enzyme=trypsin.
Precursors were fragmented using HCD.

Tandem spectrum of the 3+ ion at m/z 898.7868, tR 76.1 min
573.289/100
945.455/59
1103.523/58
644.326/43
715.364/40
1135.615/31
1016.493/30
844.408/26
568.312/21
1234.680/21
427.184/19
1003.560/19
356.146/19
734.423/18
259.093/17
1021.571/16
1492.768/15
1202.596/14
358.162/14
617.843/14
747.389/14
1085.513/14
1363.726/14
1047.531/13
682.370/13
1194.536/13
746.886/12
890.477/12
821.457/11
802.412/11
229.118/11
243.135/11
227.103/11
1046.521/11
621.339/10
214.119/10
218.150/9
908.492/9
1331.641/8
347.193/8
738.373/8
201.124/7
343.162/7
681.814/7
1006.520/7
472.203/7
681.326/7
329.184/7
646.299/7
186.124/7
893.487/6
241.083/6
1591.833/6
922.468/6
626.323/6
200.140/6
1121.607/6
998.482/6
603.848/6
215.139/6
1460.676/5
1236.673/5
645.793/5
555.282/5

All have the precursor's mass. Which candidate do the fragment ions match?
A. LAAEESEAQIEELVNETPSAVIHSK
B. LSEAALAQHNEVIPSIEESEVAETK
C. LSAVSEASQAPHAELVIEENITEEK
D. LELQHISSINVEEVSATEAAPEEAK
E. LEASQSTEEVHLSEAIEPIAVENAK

Candidate D: LELQHISSINVEEVSATEAAPEEAK. Ion matches (b and y): 1 for A, 1 for B, 1 for C, 27 for D and 2 for E.

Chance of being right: 0.99
Assignments:
573.29  y5
945.46  y9
1103.52  y11
644.33  y6
715.36  y7
1135.62  b10
1016.49  y10
844.41  y8
568.31  b10²⁺
1234.68  b11
427.18  internal APEE
1003.56  b9-H2O
356.15  internal PEE
734.42  b6
259.09  internal EE
1021.57  b9
1492.77  b13
1202.60  y12
358.16  internal VEE
617.84  b11²⁺
747.39  b13²⁺ M+1
1085.51  y11-H2O
1363.73  b12
682.37  b12²⁺
746.89  b13²⁺
890.48  b8-H2O
821.46  b7
229.12  internal VE
243.14  b2
227.10  internal PE
621.34  b5
214.12  internal NV
218.15  y2
908.49  b8
1331.64  y13
347.19  y3
738.37  b13-NH3²⁺
201.12  y2-NH3
343.16  internal NVE
472.20  internal NVEE
329.18  y3-H2O
186.12  internal NV-CO
241.08  internal EE-H2O
1591.83  b14
626.32  y6-H2O
200.14  y2-H2O
998.48  y10-H2O
215.14  a2
1460.68  y14
555.28  y5-H2O